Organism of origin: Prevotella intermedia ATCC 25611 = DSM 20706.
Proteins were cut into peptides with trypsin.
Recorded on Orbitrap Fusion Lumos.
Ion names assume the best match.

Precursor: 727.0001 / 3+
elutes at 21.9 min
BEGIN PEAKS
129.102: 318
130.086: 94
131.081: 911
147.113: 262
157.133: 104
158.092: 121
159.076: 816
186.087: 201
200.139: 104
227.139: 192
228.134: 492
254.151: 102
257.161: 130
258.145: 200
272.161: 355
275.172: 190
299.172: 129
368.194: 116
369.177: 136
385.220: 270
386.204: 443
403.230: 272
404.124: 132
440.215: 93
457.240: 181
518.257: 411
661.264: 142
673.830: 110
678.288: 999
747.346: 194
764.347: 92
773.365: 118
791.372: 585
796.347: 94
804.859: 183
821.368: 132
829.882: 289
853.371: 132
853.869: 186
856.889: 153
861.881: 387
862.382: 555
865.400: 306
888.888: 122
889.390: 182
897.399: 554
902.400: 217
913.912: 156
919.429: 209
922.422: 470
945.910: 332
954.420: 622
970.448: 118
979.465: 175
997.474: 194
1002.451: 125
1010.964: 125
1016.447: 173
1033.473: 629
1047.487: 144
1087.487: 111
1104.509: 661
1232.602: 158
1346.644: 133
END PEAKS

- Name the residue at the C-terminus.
  K, lysine.

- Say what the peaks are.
  147.113 (y1), 275.172 (y2), 403.230 (y3), 518.257 (y4), 678.288 (y5), 791.372 (y6), 919.429 (y7), 1033.473 (y8), 1104.509 (y9), 1232.602 (y10), 1346.644 (y11), 673.830 (y11++), 747.346 (y12++), 804.859 (y13++), 861.881 (y14++), 897.399 (y15++), 954.420 (y16++), 1010.964 (y17++), 159.076 (b2), 272.161 (b3), 386.204 (b4), 457.240 (b5), 888.888 (b16++), 129.102 (y1-H2O), 130.086 (y1-NH3), 257.161 (y2-H2O), 258.145 (y2-NH3), 385.220 (y3-H2O), 661.264 (y5-NH3), 773.365 (y6-H2O), 902.400 (y7-NH3), 1016.447 (y8-NH3), 1087.487 (y9-NH3), 796.347 (y13-NH3++), 829.882 (y14-CH4SO++), 853.371 (y14-NH3++), 865.400 (y15-CH4SO++), 922.422 (y16-CH4SO++), 945.910 (y16-NH3++), 1002.451 (y17-NH3++), 254.151 (b3-H2O), 368.194 (b4-H2O), 369.177 (b4-NH3), 440.215 (b5-NH3), 131.081 (a2), 158.092 (int. NA-CO), 186.087 (int. NA), 200.139 (int. KA), 228.134 (int. LN), 299.172 (int. ALN), 404.124 (int. C[Carbamidomethyl]DQ), 853.869 (y14-NH3++ 13C), 862.382 (y14++ 13C), 889.390 (b16++ 13C)

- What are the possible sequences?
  {"SALNANDM[Oxidation]NKANQLC[Carbamidomethyl]DQQK": "almost certain"}

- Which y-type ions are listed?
  y1, y2, y3, y4, y5, y6, y7, y8, y9, y10, y11, y12, y13, y14, y15, y16 and y17.

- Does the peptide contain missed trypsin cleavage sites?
  1 missed, following K10.

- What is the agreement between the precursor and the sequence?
  The m/z calculates to 727.0004, so the error is -0.4 ppm.